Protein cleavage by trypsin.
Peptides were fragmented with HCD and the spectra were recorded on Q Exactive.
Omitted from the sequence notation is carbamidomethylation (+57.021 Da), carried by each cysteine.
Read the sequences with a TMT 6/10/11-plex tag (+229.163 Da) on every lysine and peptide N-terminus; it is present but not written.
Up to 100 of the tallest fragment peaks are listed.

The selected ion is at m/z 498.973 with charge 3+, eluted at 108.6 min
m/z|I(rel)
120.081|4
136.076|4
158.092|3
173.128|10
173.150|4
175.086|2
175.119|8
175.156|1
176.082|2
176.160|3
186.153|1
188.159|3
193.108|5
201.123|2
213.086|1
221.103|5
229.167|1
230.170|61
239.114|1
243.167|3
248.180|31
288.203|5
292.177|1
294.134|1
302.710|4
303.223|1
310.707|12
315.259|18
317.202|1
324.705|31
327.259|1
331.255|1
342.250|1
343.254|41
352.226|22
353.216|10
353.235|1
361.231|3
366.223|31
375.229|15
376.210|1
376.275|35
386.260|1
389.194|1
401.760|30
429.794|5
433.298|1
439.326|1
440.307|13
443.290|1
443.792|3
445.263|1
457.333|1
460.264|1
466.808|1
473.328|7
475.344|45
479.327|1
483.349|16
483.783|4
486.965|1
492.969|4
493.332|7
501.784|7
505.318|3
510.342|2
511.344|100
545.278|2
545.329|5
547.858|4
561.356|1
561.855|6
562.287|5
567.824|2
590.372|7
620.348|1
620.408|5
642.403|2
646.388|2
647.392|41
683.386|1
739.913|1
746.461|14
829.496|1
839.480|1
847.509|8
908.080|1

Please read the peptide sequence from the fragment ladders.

The precursor is at m/z 498.973, its charge is 3+, and its neutral mass is 1493.897 Da.

Starting from water plus a proton (19.018), the y series reads from the C-terminus:
y1 376.275: +357.257 = K(+229.16)
y2 475.344: +99.069 = V
y3 590.372: +115.028 = D
y4 647.392: +57.020 = G
y5 746.461: +99.069 = V
y6 847.509: +101.048 = T
From the last y ion to the whole peptide (MH+): 647.40 = residues left unassigned

b series, read from the N-terminus, starting from a proton (1.007):
b1 343.254: +342.247 = L/I with the terminal +229.16
b2 440.307: +97.053 = P
b3 511.344: +71.037 = A

Given the precursor mass, the b ion at 511.344 and the y ion at 847.509 break bonds that are 137.06 apart: H

The matching peptide is LPAHTVGDVK; 1493.897 Da is its calculated mass. The masses do not tell L from I, so that choice is not read from the ladders.

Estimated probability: 99%
Interpreted peaks: 173.128 = int(TV-CO), 201.123 = int(TV), 221.103 = int(HT-H2O), 230.170 = tag ion, 239.114 = int(HT), 315.259 = a1, 324.705 = b4++, 343.254 = b1, 366.223 = b5-H2O++, 375.229 = b5++, 376.275 = y1, 440.307 = b2, 457.333 = y2-H2O, 475.344 = y2, 483.349 = a3, 483.783 = y7-H2O++, 492.969 = parent-H2O+++, 493.332 = b3-H2O, 501.784 = b8-H2O++, 511.344 = b3, 567.824 = y9-H2O++, 590.372 = y3, 647.392 = y4, 746.461 = y5, 829.496 = y6-H2O, 847.509 = y6